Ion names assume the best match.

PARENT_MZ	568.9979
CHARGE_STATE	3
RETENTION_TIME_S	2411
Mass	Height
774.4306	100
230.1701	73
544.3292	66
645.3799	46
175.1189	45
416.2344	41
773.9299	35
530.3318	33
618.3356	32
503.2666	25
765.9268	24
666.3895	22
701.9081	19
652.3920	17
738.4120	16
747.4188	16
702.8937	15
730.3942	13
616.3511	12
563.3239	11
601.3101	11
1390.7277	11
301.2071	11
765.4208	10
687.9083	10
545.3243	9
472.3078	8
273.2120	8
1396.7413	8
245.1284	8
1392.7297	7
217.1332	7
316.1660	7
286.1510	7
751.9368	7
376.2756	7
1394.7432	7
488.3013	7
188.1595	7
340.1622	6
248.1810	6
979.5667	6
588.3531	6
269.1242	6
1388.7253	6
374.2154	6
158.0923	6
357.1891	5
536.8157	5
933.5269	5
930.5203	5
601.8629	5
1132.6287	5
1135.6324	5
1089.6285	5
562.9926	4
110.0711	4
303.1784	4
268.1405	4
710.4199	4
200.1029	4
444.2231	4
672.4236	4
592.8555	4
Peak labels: 175.12 y1 | 303.18 y2 | 374.22 y3 | 618.34 y5 | 488.30 y6++ | 1089.63 y7 | 545.32 y7++ | 601.86 y8++ | 645.38 y9++ | 702.89 y10++ | 301.21 b1 | 416.23 b2 | 503.27 b3 | 616.35 b4 | 730.39 b5 | 544.33 b6++ | 592.86 b7++ | 666.39 b8++ | 701.91 b9++ | 158.09 y1-NH3 | 286.15 y2-NH3 | 357.19 y3-NH3 | 601.31 y5-NH3 | 273.21 a1 | 588.35 a4 | 562.99 parent-H2O+++ | 563.32 parent-NH3+++ | 200.10 int. AQ | 217.13 int. PF-CO | 245.13 int. PF | 316.17 int. PFA | 444.22 int. PFAQ | 472.31 int. NK[+229.1629] | 672.42 int. SINK[+229.1629] | 230.17 whole tag
Ranking: {"[+229.1629]-ADSINK[+229.1629]PFAQR": "secure, 99%"}
Mass error: -0.3 ppm
Explained intensity: 59%
Cleavages seen: 10 of 10
From protein: Sphingomyelin phosphodiesterase 4 (Smpd4, Q6ZPR5)
Organism: Mus musculus
Neutral mass: 1703.972 Da
Order not shown by the fragments: none

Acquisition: The study's record names Homo sapiens and Mus musculus. Recorded for this sample: method: TMT isobaric labelling, high pH reversed-phase fractionation, nanoLC-MS/MS DDA; fraction: fraction 3. Peptides were produced with trypsin as the protease. The data were collected using HCD fragmentation.